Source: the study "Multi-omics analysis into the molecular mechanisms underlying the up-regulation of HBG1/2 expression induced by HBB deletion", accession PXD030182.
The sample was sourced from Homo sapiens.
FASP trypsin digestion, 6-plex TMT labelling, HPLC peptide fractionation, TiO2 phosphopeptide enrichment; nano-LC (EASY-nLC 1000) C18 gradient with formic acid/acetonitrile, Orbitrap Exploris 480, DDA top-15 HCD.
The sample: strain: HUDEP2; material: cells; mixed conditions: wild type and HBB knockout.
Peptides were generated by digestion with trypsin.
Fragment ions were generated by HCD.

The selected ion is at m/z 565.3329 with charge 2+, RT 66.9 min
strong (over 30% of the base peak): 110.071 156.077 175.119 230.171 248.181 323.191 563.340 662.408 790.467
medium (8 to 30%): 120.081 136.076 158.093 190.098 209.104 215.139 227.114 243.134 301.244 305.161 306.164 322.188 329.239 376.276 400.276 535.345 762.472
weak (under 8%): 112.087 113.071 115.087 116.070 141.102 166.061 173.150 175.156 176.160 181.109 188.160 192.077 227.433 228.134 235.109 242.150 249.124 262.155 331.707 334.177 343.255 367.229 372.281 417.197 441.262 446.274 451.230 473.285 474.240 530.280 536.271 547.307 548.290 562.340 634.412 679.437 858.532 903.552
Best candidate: (+229.16)-VAYVQLAH (confidence 99%)
PTMs: a TMT 6/10/11-plex tag on the N-terminus; Formula: C50[13C]4H85N12[15N]O13; Error: +1.6 ppm; Matched intensity: 65%; Source protein: Large ribosomal subunit protein uL23m (MRPL23, Q16540); Observed mass: 1128.651 Da; Termini: one end was not made by the enzyme; Order not fixed by the main ion series: none
Ions assigned: 156.077 = y1 +H, 227.114 = y2 +A, 329.239 = b1 +(+229.16)-V, 400.276 = b2 +A, 563.340 = b3 +Y, 662.408 = b4 +V, 790.467 = b5 +Q, 903.552 = b6 +L, 209.104 = y2-H2O, 322.188 = y3-H2O, 451.230 = y4-NH3, 301.244 = a1, 372.281 = a2, 535.345 = a3, 634.412 = a4, 762.472 = a5, 228.134 = internal VQ, 235.109 = internal AY, 242.150 = internal QL, 334.177 = internal AYV, 110.071 = imm. H, 136.076 = imm. Y, 230.171 = whole tag